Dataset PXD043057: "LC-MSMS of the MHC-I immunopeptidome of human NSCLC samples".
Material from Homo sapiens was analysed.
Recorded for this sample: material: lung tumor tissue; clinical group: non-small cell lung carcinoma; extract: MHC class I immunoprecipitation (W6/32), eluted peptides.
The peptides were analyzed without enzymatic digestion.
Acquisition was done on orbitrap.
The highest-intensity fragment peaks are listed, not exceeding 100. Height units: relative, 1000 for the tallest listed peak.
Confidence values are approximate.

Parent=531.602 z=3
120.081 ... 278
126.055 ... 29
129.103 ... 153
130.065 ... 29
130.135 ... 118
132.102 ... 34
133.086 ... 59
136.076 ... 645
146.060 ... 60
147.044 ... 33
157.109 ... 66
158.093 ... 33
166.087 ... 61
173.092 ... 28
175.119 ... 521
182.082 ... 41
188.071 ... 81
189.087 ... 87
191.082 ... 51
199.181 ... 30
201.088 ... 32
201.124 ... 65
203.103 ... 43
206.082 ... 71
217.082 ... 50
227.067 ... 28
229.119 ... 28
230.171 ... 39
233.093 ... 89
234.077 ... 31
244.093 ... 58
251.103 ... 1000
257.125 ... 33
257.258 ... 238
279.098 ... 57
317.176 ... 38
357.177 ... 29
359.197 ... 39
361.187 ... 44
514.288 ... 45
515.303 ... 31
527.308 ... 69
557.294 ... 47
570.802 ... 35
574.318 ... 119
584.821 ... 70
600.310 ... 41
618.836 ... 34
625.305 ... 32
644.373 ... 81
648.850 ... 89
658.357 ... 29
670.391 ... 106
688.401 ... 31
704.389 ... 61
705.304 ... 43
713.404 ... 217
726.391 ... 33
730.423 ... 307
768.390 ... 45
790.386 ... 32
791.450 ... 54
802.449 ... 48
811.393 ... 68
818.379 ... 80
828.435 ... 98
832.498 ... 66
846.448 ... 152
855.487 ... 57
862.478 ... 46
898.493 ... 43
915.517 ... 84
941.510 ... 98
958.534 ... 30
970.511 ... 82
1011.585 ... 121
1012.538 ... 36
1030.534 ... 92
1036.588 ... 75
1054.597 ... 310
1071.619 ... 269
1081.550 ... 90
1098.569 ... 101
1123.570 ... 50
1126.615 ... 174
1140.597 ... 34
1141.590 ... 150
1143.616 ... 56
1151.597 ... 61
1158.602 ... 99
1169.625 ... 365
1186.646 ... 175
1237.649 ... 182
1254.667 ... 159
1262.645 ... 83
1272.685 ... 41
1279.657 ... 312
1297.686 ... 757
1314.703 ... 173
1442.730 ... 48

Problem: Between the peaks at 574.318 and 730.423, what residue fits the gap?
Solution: gap=156.105; residue=arginine (R); residue mass=156.101

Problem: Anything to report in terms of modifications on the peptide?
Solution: Nope.

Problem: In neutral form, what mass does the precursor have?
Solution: 1591.784 Da, found by subtracting 1.00728 from the m/z and multiplying the difference by 3.

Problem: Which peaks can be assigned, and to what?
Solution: {"175.119": "y1", "574.318": "y4", "730.423": "y5", "958.534": "y7", "1071.619": "y8", "1186.646": "y9", "1314.703": "y10", "279.098": "b2", "157.109": "y1-H2O", "158.093": "y1-NH3", "557.294": "y4-NH3", "941.510": "y7-NH3", "1054.597": "y8-NH3", "527.308": "y8-H2O²⁺", "1169.625": "y9-NH3", "584.821": "y9-H2O²⁺", "1297.686": "y10-NH3", "648.850": "y10-H2O²⁺", "251.103": "a2", "201.124": "int DL-CO", "229.119": "int DL", "244.093": "int QD", "357.177": "int QDL", "136.076": "Imm-Y"}

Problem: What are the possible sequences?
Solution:
1. DYQDLIDRGWRR, confident

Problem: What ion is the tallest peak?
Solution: m/z 251.103 is due to a2, that is, the first 2 residues (DY), charge 1+, minus CO.